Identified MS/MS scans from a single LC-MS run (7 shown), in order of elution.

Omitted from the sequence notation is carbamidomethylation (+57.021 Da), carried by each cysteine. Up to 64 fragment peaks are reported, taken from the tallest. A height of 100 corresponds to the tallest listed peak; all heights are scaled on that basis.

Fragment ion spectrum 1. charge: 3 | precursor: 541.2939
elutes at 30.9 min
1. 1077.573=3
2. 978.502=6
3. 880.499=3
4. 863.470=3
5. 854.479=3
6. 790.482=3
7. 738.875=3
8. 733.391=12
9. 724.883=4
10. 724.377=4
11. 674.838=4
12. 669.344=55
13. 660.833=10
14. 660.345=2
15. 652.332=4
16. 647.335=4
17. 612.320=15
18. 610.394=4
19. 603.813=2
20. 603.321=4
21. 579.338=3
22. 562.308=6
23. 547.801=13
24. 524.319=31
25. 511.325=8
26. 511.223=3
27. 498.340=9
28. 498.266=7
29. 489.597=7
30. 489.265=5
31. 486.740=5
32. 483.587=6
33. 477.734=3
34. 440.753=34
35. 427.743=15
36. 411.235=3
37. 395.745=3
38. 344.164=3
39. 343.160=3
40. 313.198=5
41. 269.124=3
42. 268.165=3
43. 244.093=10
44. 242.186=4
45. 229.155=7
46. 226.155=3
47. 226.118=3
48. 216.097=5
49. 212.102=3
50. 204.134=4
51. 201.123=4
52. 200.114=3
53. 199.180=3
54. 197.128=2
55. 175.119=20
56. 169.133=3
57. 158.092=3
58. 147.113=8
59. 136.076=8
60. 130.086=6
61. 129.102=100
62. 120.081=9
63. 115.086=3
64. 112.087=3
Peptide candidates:
1) (+43.01)-IKNEVDSTLTFRR	firm, 99%
Calculated mass: 1620.8584 Da; Intensity explained: 64%
Ions assigned:
imm(R-NH3) 112.087
imm(F) 120.081
a1 129.102
y1-NH3 158.092
y1 175.119
int(NE-CO) 216.097
int(NE) 244.093
b2-NH3 268.165
int(NEV) 343.160
y7^2+ 440.753
y8-H2O^2+ 489.265
y8^2+ 498.266
y9^2+ 547.801
y4-NH3 562.308
y4 579.338
y10-H2O^2+ 603.321
y10-NH3^2+ 603.813
y10^2+ 612.320
y11-NH3^2+ 660.833
y11^2+ 669.344
b12^2+ 724.377
y12-NH3^2+ 724.883
y12^2+ 733.391
y7-NH3 863.470
y7 880.499
y8-NH3 978.502
y9-NH3 1077.573

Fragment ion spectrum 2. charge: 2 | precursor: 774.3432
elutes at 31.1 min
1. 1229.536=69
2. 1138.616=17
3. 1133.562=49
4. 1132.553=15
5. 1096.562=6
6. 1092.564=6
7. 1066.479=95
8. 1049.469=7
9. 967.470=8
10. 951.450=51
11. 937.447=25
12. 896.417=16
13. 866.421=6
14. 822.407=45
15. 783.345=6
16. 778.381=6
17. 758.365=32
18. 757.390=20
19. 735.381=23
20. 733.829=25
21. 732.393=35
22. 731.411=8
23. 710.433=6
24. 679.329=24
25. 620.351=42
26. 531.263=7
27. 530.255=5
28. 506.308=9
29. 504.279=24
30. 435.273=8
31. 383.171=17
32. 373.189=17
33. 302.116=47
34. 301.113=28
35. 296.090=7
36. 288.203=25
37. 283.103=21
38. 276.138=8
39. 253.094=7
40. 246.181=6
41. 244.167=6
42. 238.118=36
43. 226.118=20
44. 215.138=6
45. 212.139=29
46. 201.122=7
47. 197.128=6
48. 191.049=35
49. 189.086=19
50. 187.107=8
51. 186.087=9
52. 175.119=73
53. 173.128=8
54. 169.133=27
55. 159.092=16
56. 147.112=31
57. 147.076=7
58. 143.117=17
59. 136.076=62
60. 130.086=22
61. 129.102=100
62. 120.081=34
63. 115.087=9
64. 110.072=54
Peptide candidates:
1) (+43.01)-M(+15.99)KYDESDNAFIR	firm, 99%
Calculated mass: 1546.6722 Da; Intensity explained: 45%
Ions assigned:
imm(F) 120.081
imm(Y) 136.076
y1 175.119
int(NA) 186.087
b1 191.049
y2 288.203
int(DNA) 301.113
b2-NH3 302.116
y3 435.273
y4 506.308
y5 620.351
y11^2+ 679.329
y6 735.381
y7 822.407
y8 951.450
y9 1066.479
y10 1229.536

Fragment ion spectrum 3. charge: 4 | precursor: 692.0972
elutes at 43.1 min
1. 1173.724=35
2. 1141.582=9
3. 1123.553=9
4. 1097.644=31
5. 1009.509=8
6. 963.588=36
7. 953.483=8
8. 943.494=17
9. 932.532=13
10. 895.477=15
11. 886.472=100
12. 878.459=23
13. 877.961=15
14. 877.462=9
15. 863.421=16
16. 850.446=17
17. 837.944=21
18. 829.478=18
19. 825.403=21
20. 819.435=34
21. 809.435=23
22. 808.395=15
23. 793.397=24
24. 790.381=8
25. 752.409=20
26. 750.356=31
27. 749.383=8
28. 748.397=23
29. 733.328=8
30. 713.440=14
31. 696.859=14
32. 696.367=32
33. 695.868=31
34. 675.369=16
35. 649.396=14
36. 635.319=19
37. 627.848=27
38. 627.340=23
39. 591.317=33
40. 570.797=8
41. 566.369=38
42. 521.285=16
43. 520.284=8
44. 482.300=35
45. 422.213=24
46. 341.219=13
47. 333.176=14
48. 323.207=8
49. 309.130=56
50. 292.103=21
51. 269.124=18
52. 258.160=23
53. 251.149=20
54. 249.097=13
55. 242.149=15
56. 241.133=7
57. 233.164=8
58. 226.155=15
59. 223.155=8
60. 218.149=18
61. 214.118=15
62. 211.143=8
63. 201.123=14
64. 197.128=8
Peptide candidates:
1) (+42.01)-QHIVNDMNPGNLHLFINAYNSRR	good, 90%
Calculated mass: 2764.3616 Da; Intensity explained: 34%
Ions assigned:
int(NPG) 269.124
int(GNLH) 422.213
b4 520.284
y9^2+ 570.797
y15^3+ 591.317
y10^2+ 627.340
y11^2+ 695.868
y11^2+ 13C 696.367
y12^2+ 752.409
y13^2+ 809.435
y14^2+ 837.944
y7-NH3 863.421
y15-H2O^2+ 877.462
y15-NH3^2+ 877.961
y15-NH3^2+ 13C 878.459
y15^2+ 886.472
y16^2+ 943.494
y19^2+ 1123.553

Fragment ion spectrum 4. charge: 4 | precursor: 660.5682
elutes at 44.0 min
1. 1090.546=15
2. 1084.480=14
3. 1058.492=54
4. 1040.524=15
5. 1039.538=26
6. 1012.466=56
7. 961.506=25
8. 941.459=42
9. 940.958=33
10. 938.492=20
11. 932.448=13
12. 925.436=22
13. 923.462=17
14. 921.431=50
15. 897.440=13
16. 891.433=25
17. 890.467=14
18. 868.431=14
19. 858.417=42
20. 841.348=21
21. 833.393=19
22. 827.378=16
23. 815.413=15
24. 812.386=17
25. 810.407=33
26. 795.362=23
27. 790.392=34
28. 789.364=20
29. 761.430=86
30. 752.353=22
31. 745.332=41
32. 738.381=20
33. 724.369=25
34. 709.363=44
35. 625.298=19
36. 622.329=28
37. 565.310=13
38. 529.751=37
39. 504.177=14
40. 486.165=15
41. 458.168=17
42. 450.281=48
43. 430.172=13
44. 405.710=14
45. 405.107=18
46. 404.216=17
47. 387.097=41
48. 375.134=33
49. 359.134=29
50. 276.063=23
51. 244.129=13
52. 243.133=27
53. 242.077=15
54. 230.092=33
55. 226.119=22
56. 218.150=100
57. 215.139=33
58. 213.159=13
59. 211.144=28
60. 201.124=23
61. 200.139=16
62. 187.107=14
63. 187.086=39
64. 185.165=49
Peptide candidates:
1) (+43.01)-VIECDVVKDYAFVHMEKEADAK	good, 90%
Calculated mass: 2638.2407 Da; Intensity explained: 39%
Ions assigned:
y2-H2O 200.139
y2-NH3 201.124
y2 218.150
int(CDV) 375.134
int(ECD-H2O) 387.097
y4 404.216
int(ECD) 405.107
int(ECDV) 504.177
y9^2+ 529.751
y19^3+ 752.353
y7 790.392
y20^3+ 795.362
y14^2+ 827.378
b7 858.417
y15^2+ 891.433
y8 921.431
b15^2+ 925.436
y16-NH3^2+ 932.448
y16^2+ 940.958
y16^2+ 13C 941.459
y9 1058.492
b9-NH3 1084.480

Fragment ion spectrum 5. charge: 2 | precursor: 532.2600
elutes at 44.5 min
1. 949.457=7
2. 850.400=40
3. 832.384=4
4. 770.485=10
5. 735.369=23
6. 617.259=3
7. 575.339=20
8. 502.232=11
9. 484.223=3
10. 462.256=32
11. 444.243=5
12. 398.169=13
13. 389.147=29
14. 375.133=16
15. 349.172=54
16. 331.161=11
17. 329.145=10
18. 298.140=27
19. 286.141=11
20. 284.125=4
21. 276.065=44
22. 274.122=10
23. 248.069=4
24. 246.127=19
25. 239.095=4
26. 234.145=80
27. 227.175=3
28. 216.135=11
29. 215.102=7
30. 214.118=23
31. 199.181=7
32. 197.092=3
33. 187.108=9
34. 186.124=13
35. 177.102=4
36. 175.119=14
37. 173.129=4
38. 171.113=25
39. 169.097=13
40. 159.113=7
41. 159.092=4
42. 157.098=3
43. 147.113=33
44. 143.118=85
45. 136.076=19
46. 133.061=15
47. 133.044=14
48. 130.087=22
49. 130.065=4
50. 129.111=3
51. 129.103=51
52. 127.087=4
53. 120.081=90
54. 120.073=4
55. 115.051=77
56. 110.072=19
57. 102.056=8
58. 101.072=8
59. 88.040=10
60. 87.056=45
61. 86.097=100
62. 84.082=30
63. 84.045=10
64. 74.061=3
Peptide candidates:
1) (+43.01)-AVDCLLDSK	firm, 99%
Calculated mass: 1062.5016 Da; Intensity explained: 67%
Ions assigned:
imm(K-NH3) 84.082
imm(L/I) 86.097
a1 87.056
imm(D) 88.040
b1 115.051
y1-H2O 129.103
y1-NH3 130.087
imm(C(cam)) 133.044
y1 147.113
a2 186.124
int(VD-CO) 187.108
int(LL-CO) 199.181
b2 214.118
int(VD) 215.102
y2-H2O 216.135
int(LL) 227.175
y2 234.145
int(CL-CO) 246.127
int(DC-CO) 248.069
int(CL) 274.122
int(DC) 276.065
b3 329.145
y3-H2O 331.161
y3 349.172
int(VDC) 375.133
int(DCL) 389.147
y4-H2O 444.243
y4 462.256
int(DCLL) 502.232
y5 575.339
y6 735.369
y7-H2O 832.384
y7 850.400
y8 949.457

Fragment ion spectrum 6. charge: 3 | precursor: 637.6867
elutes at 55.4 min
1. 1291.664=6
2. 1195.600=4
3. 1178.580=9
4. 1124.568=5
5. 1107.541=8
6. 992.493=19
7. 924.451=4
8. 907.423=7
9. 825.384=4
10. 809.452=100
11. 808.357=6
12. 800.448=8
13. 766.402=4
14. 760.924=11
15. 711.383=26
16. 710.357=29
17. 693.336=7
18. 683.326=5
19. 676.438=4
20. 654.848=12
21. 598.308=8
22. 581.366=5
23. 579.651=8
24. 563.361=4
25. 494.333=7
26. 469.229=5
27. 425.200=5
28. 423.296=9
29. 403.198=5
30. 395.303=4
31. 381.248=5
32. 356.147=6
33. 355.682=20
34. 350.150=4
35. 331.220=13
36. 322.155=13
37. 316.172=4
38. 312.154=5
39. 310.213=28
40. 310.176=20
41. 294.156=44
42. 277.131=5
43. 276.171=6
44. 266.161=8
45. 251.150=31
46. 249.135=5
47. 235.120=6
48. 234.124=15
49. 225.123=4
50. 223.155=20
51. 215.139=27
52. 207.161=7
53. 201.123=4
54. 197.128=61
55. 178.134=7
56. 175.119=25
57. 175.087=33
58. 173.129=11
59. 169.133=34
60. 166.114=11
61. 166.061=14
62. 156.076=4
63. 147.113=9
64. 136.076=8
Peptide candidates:
1) (+43.01)-LHPVILASIVDSYERR	firm, 99%
Calculated mass: 1910.0374 Da; Intensity explained: 64%
Ions assigned:
imm(Y) 136.076
y2^2+ 166.114
int(PV-CO) 169.133
int(SI-CO) 173.129
y1 175.119
int(PV) 197.128
int(SI) 201.123
int(HP) 235.120
a2 266.161
b2 294.156
int(PVI) 310.213
y2 331.220
y5^2+ 355.682
int(PVIL) 423.296
int(PVILA) 494.333
int(PVILAS) 581.366
y10^2+ 598.308
y11^2+ 654.848
y5-NH3 693.336
y5 710.357
y12^2+ 711.383
y13^2+ 760.924
y14-H2O^2+ 800.448
y6-NH3 808.357
y14^2+ 809.452
y6 825.384
y7-NH3 907.423
y7 924.451
y9-NH3 1107.541
y9 1124.568
y10-NH3 1178.580
y10 1195.600
y11-NH3 1291.664

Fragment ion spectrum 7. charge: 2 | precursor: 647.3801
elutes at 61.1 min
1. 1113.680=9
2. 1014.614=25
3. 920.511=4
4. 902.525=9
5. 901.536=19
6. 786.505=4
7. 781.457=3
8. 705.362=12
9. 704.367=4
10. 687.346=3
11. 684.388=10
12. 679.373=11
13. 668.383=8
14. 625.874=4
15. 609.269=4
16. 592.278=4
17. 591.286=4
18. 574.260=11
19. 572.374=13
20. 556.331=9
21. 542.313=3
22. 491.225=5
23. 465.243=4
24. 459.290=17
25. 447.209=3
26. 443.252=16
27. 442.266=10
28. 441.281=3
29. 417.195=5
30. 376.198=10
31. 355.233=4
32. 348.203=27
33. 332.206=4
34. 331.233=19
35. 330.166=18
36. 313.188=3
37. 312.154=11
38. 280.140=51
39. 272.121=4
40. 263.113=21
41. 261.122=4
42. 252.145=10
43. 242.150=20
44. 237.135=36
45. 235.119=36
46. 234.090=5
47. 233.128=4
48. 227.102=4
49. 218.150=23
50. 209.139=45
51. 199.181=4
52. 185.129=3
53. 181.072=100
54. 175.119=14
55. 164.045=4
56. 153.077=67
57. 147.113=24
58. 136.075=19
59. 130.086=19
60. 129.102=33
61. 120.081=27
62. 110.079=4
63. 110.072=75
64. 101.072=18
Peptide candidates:
1) (+43.01)-HVLDTLIQLAK	firm, 99%
Calculated mass: 1292.7452 Da; Intensity explained: 62%
Ions assigned:
imm(Q) 101.072
imm(H) 110.072
y1-H2O 129.102
y1-NH3 130.086
y1 147.113
a1 153.077
b1 181.072
int(LA) 185.129
y2 218.150
int(IQ) 242.150
a2 252.145
b2 280.140
int(LDT-H2O) 312.154
int(QLA) 313.188
int(LDT) 330.166
y3 331.233
int(LIQ) 355.233
y4-H2O 441.281
y4-NH3 442.266
int(LDTL) 443.252
y4 459.290
y5 572.374
b5-H2O 591.286
b6-H2O 704.367
y7 786.505
y8 901.536
y9 1014.614
y10 1113.680

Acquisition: Source organism: Homo sapiens. Sample details: material: lung tissue; clinical group: lung squamous cell carcinoma tumor; method: label-free LC-MS/MS, Q Exactive, basic reversed-phase fractionation; fraction: bRPLC fraction 06. The proteins underwent trypsin digestion. Fragmentation was done with HCD.